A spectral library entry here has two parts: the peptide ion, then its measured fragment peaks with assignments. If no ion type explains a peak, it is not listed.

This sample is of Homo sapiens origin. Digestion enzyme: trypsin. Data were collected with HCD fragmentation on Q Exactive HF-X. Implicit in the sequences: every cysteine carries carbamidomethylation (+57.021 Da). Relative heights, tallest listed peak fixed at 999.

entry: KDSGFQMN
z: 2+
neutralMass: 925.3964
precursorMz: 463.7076
mz_array: [101.072, 104.054, 120.082, 133.062, 226.119, 244.130, 247.076, 264.103, 276.135, 333.158, 374.150, 388.185, 535.255, 645.300, 646.289, 663.313, 794.355]
intensity_array: [101, 315, 165, 999, 35, 91, 71, 172, 42, 37, 36, 64, 162, 57, 87, 190, 76]
ann: ["immonium Q", "immonium M", "immonium F", "y1+", "b2-H2O+", "b2+", "y2-NH3+", "y2+", "internal-FQ", "internal-GFQ", "y3-H2O+", "b4+", "b5+", "b6-H2O+", "b6-NH3+", "b6+", "b7+"]
How sure: confident

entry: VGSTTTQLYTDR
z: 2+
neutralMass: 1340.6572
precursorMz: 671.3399
mz_array: [129.103, 157.098, 175.120, 244.130, 391.194, 554.257, 667.342, 795.401, 896.449, 997.496, 1098.543]
intensity_array: [327, 534, 720, 260, 245, 637, 599, 337, 999, 695, 210]
ann: ["a2+", "b2+", "y1+", "b3+", "y3+", "y4+", "y5+", "y6+", "y7+", "y8+", "y9+"]
How sure: confident

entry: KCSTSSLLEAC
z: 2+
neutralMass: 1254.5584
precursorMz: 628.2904
mz_array: [102.056, 133.044, 179.049, 227.177, 232.076, 243.135, 250.087, 314.173, 361.119, 373.681, 376.166, 379.128, 382.687, 439.226, 477.220, 492.214, 564.250, 633.268, 651.279, 736.371, 746.355, 764.365, 859.437, 877.449, 988.473, 1006.492, 1059.511, 1077.524]
intensity_array: [57, 130, 999, 11, 13, 61, 550, 15, 73, 25, 12, 35, 23, 25, 12, 18, 15, 23, 45, 25, 36, 172, 19, 116, 20, 101, 14, 43]
ann: ["immonium E", "immonium C(cam)", "y1+", "internal-LL", "y2-H2O+", "internal-LE", "y2+", "internal-LEA", "y3-H2O+", "b7-H2O++", "b3+", "y3+", "b7++", "b8++", "b4+", "y4+", "b5+", "b6-H2O+", "b6+", "a7+", "b7-H2O+", "b7+", "b8-H2O+", "b8+", "b9-H2O+", "b9+", "b10-H2O+", "b10+"]
How sure: confident